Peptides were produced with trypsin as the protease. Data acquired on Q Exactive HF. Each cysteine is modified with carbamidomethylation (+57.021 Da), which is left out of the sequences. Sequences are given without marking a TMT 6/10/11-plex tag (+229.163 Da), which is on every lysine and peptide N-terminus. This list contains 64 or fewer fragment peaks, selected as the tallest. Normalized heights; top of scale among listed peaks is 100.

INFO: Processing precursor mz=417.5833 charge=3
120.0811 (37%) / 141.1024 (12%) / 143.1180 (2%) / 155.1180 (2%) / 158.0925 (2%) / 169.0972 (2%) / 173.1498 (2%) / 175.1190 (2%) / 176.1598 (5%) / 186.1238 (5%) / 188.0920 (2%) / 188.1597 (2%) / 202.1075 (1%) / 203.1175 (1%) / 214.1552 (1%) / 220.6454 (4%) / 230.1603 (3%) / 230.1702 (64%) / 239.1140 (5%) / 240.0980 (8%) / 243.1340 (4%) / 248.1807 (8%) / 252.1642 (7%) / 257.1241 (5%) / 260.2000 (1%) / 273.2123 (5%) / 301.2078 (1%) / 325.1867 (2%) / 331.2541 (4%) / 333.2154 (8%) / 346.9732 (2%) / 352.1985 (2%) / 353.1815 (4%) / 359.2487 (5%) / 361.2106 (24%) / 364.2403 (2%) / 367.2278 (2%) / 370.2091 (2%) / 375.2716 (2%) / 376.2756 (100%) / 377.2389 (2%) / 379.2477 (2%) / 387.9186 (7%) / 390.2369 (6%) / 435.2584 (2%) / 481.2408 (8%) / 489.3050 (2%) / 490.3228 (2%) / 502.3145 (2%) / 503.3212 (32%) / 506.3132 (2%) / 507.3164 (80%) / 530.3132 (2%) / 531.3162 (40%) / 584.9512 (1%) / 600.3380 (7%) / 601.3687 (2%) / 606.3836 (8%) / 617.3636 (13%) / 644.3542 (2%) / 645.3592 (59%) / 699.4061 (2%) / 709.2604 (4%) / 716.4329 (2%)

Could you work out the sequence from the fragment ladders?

Since the precursor at m/z 417.5833 has charge 3+, its neutral mass is 1249.728 Da.

Start at 19.018 (water plus a proton) and follow the y series from the C-terminus:
y1 376.2756: +357.2578 = K(+229.16)
y2 507.3164: +131.0408 = M
y3 606.3836: +99.0672 = V
Between the last y ion and the whole peptide (MH+): 644.35 = a gap that this step does not resolve

b ladder as read from the N-terminus, with a proton (1.007) as the base:
b1 361.2106: +360.2033 = M with the terminal +229.16
b3 531.3162: +170.1056 = possibly A + V, or G + L/I (order not shown)
b4 645.3592: +114.0430 = N
From the final b ion to the whole peptide (MH+ minus water): 587.37 = a gap that this step does not resolve

That gives M[170.1056 Da]NVMK; these steps do not settle the rest.

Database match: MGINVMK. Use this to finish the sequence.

170.1056 = GI (calculated 170.106)
Peptide mass: 1249.729 Da (calculated).

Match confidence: fairly high
Fragment matches: 376.28 (y1), 507.32 (y2), 230.17 (tag ion), 645.36 (b4), 531.32 (b3), 503.32 (a3), 361.21 (b1), 617.36 (a4), 333.22 (a1), 606.38 (y3), 390.24 (a2), 359.25 (y1-NH3), 489.31 (y2-H2O)